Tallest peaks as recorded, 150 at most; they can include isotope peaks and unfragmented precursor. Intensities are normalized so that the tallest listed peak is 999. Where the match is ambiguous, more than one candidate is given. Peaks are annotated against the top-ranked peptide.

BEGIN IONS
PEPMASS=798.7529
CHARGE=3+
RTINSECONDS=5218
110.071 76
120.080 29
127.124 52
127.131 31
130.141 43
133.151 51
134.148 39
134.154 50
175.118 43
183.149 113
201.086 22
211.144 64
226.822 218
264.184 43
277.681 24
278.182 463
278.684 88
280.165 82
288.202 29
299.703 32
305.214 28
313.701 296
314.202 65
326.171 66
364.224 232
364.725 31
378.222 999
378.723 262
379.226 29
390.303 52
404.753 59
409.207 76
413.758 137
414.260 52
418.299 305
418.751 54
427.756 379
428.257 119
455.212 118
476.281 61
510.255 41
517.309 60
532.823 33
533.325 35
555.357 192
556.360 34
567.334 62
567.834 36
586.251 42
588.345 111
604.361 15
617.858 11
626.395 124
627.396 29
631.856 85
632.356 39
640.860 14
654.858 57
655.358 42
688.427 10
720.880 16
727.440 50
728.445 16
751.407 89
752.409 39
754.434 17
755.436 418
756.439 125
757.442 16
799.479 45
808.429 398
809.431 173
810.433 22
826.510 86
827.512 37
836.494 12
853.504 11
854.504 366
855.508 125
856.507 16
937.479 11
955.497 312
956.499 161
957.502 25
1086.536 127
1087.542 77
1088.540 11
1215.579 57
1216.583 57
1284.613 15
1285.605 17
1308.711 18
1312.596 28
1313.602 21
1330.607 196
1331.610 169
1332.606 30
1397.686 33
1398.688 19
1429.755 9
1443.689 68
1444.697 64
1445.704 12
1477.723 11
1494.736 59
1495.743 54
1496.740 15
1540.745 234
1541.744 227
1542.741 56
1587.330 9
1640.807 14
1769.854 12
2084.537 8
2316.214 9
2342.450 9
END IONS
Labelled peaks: y(1) +R (175.118), y(2) +L (288.202), y(4) +TQ (517.309), y(5) +A (588.345), y(6) +Y (751.407), y(7) +G (808.429), y(8) +F (955.497), y(9) +M (1086.536), y(10) +E (1215.579), y(11) +S[+27.9949] (1330.607), y(12) +L (1443.689), y(13) +P (1540.745), b(1) +[+304.2071]-I (418.299), b(2) +H (555.357), b(2)++ (278.182), b(3) +A (626.395), b(3)++ (313.701), b(4) +E (755.436), b(4)++ (378.222), b(5) +V (854.504), b(5)++ (427.756), b(6)++ +P (476.281), b(7)++ +L (532.823), b(9) +S[+27.9949]E (1308.711), b(9)++ (654.858), y(8)-H2O (937.479), y(11)-H2O (1312.596), b(5)-H2O (836.494), b(5)-H2O++ (418.751), a(1) (390.303), a(4) (727.440), a(5) (826.510), internal PL-CO (183.149), internal AE (201.086), internal PL (211.144), internal EVP (326.171), internal PLS[+27.9949]E (455.212), internal PLS[+27.9949]EM (586.251), H immonium (110.071), F immonium (120.080), whole tag (305.214), reporter (127.124), reporter (127.131), reporter (130.141), reporter (133.151), reporter (134.148), reporter (134.154), b(2)++ isotope (278.684), b(3)++ isotope (314.202), b(4)++ isotope (378.723), b(4)++ 2nd isotope (379.226), b(5)++ isotope (428.257), b(7)++ isotope (533.325), b(2) isotope (556.360), b(3) isotope (627.396), b(9)++ isotope (655.358), a(4) isotope (728.445), y(6) isotope (752.409), b(4) isotope (756.439), b(4) 2nd isotope (757.442), y(7) isotope (809.431), y(7) 2nd isotope (810.433), a(5) isotope (827.512), b(5) isotope (855.508), b(5) 2nd isotope (856.507), y(8) isotope (956.499), y(8) 2nd isotope (957.502), y(9) isotope (1087.542), y(9) 2nd isotope (1088.540), y(10) isotope (1216.583), y(11)-H2O isotope (1313.602), y(11) isotope (1331.610), y(11) 2nd isotope (1332.606), y(12) isotope (1444.697), y(12) 2nd isotope (1445.704), y(13) isotope (1541.744), y(13) 2nd isotope (1542.741)
What it could be: {"[+304.2071]-IHAEVPLS[+27.9949]EMFGYATQLR": "probable"}
Modifications: a TMTpro tag on the N-terminus and formylation on S8; Formula: C102[13C]7H169N25[15N]2O31S; Theoretical neutral mass: 2393.2374 Da; Precursor mass error: -0.2 ppm; Explained intensity: 84%; Cleavages seen: 16 of 17; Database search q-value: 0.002; Measured neutral mass: 2393.237 Da; Residues whose order the peaks leave open: T15-Q16

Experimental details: Enzymatic digestion was performed using trypsin. The instrument in this experiment was Orbitrap Fusion Lumos.